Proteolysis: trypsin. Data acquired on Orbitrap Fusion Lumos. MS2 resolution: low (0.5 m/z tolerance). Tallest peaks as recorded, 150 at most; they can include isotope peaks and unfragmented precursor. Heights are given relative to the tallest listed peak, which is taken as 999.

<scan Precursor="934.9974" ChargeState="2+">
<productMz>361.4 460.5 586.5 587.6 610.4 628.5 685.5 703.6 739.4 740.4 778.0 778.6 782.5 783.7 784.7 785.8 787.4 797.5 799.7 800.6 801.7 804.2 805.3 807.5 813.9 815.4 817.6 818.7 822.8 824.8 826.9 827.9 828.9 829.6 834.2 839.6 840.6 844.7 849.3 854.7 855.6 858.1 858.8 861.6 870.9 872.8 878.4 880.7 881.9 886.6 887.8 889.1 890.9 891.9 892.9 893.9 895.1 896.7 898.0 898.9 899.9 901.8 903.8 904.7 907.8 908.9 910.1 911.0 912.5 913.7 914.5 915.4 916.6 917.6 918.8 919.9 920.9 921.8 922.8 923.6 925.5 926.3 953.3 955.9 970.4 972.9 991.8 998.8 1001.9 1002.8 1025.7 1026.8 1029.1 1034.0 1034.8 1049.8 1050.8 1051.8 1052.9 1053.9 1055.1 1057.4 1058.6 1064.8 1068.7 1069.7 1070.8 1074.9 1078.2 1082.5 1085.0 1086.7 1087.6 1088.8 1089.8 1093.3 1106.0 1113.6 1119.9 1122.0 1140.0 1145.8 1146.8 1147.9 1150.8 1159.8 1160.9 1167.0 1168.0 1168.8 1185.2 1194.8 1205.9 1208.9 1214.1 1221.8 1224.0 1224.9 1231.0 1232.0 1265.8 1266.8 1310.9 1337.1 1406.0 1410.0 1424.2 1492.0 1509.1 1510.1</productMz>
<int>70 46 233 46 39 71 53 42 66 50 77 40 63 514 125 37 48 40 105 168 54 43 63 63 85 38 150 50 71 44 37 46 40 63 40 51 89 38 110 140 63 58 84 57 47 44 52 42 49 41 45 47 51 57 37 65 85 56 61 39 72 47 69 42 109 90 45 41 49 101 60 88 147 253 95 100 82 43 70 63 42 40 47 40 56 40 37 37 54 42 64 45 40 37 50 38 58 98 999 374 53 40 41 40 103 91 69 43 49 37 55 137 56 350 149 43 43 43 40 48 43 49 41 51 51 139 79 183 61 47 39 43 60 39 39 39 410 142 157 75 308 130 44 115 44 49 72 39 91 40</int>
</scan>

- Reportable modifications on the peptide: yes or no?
  No, there is none to report.

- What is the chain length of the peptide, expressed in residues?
  Length: 18 residues.

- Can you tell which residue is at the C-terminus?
  R = arginine.

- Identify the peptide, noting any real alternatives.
  EMNASLGNPTAPLLVSVR
Est. probability: 99%

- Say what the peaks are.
  1052.9 y10, 783.7 y7, 1224.0 y12, 1053.9 y10 13C, 1167.0 y11, 800.6 b8-NH3, 817.6 b8, 1224.9 y12 13C, 854.7 y8, 1086.7 b11, 784.7 y7 13C, 1337.1 y13, 799.7 b8-H2O, 1068.7 b11-H2O, 1509.1 b15, 628.5 b6-H2O, 361.4 y3, 855.6 y8 13C, 1168.0 y11 13C, 1205.9 y12-H2O, 1087.6 b11 13C, 896.7 b9-H2O, 801.7 b8-NH3 13C, 685.5 b7-H2O, 1034.8 y10-H2O, 818.7 b8 13C, 1410.0 b14, 460.5 y4, 1406.0 y14-H2O, 1510.1 b15 13C, 955.9 y9, 1492.0 b15-NH3

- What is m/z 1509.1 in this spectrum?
  That's b15 at m/z 1509.1, in other words the first 15 residues (EMNASLGNPTAPLLV), charge 1+.

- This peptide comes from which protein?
  Pyruvate, phosphate dikinase (SELMODRAFT_230748, D8R4T7), residues 99 to 116; the same sequence is also encoded elsewhere (other genes: 1).